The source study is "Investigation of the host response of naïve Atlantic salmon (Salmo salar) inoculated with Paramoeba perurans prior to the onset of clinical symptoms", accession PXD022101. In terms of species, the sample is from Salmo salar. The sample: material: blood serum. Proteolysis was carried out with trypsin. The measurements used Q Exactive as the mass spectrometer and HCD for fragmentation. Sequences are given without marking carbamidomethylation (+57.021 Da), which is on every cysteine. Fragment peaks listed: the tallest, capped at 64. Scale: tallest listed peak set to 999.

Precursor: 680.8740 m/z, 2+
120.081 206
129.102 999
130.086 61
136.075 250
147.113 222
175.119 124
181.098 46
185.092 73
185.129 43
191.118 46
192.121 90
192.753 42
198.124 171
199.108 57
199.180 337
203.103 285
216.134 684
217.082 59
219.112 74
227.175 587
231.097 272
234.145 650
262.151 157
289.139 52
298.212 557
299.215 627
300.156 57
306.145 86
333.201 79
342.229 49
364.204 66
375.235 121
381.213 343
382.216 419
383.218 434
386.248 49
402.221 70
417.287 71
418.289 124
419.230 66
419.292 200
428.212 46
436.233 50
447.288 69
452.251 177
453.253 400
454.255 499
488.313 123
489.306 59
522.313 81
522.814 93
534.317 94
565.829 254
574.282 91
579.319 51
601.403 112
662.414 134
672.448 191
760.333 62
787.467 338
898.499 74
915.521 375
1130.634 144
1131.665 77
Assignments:
mz,ion
175.119,y1
203.103,a2
231.097,b2
262.151,y2
298.212,int. ALL
300.156,int. DAL
375.235,y3
428.212,b4-H2O
488.313,y4
522.313,y9(2+)
522.814,y9(2+) M+1
565.829,y10(2+)
574.282,b5
601.403,y5
672.448,y6
787.467,y7
898.499,y8-NH3
915.521,y8
Shortlist: {"TESKQDALLLSR": "99%"}
Modifications: none; Error: -1.7 ppm; Bonds covered: 10 of 11; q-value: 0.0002; Residues whose order the peaks leave open: T1-E2